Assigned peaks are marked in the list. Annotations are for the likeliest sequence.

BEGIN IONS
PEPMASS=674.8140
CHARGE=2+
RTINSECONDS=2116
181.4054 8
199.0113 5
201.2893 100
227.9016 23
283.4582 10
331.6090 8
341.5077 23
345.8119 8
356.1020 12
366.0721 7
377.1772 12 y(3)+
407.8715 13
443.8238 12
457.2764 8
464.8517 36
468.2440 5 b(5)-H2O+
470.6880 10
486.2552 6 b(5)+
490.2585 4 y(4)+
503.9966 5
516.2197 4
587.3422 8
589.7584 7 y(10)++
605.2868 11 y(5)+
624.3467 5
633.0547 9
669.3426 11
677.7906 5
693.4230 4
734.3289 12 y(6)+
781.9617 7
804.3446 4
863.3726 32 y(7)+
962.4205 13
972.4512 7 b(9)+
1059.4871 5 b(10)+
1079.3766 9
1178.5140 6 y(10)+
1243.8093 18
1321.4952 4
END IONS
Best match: GISQ(deam)VEEDLSDR
Match confidence: 0.90
Modifications: deamidation on Q4
Chemical formula: C54H89N15O25
Precursor error: -1.4 ppm
Intensity explained: 22%
Cleavages seen: 7 of 11
Protein: Paralytic peptide (BmPP, Q95YI2)
Taxon: Bombyx mori
Order not fixed by the main ion series: G1-I2, S3-V5, D11-R12

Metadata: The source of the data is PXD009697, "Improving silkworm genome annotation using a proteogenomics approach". Sample organism: Bombyx mori. The digesting enzyme was trypsin. Acquired on LTQ Orbitrap.